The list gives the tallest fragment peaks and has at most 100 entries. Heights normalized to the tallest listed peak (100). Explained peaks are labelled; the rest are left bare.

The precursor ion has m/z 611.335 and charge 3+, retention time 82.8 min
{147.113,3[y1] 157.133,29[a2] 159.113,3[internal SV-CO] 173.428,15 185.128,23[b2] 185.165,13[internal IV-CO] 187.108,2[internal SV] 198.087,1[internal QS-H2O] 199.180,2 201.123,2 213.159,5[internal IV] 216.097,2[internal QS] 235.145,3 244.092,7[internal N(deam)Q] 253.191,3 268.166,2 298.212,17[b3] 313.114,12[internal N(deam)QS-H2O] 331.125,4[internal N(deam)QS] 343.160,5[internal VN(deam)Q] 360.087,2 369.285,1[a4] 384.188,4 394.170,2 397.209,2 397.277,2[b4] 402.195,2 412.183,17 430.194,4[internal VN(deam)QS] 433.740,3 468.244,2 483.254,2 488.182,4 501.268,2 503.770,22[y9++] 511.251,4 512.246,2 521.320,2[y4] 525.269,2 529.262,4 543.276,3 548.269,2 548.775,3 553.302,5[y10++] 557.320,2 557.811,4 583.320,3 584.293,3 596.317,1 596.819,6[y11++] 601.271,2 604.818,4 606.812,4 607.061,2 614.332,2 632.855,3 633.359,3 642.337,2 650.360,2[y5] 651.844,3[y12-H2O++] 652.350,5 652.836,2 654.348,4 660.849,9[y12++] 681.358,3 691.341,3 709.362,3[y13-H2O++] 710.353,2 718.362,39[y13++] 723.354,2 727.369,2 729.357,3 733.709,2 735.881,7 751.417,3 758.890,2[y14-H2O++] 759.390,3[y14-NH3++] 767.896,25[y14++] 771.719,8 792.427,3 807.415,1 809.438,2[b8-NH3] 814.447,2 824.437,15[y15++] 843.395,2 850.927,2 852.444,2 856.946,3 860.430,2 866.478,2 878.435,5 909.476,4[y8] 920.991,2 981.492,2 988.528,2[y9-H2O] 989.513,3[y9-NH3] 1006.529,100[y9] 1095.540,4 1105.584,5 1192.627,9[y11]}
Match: AIIVN(deam)QSVPGTTEAFRK (confidence 0.98)
Modifications: deamidation on N5; Elemental formula: C81H134N22O26; Share of listed intensity explained: 66%; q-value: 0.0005; Order taken from the database: A1-I2, G10-T12, A14-R16

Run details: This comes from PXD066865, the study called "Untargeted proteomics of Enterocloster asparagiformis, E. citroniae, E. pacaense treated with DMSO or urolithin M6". Sample details: material: cell lysate; treatment: vehicle (DMSO); time: 4 h. Proteolysis: trypsin. The spectra were recorded on Orbitrap Fusion.